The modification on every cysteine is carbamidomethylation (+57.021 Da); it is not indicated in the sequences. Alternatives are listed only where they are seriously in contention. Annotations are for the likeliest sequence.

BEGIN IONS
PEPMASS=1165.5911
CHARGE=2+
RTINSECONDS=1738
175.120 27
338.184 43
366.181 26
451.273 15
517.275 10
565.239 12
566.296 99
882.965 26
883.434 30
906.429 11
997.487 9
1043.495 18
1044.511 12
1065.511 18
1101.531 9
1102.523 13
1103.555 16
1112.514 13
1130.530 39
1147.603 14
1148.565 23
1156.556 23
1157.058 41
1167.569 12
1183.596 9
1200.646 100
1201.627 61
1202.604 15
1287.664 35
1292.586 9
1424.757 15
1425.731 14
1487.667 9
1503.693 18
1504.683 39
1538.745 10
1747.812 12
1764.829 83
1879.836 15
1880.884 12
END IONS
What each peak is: 1200.65 (y10) | 566.30 (b5) | 338.18 (b3) | 1157.06 (prec-NH3++) | 1130.53 (b10) | 1287.66 (y11) | 175.12 (y1) | 366.18 (int HLD) | 1065.51 (y18++) | 1043.50 (b9) | 451.27 (b4) | 1112.51 (b10-H2O) | 565.24 (int PENHS) | 906.43 (b8) | 517.28 (y4) | 1183.60 (y10-NH3)
Best match: SLHLDPENHSPPFQTINVER (99%)
Elemental formula: C102H156N30O33
Error: +9.7 ppm
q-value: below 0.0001
Protein's organism: Homo sapiens

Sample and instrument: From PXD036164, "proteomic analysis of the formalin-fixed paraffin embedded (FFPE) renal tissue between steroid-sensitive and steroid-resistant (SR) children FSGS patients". Sampled organism(s): Homo sapiens. Experimental condition: material: kidney biopsy, formalin-fixed paraffin-embedded; clinical group: focal segmental glomerulosclerosis (children). Digest: trypsin. Mass spectrometer Q Exactive HF, fragmentation HCD.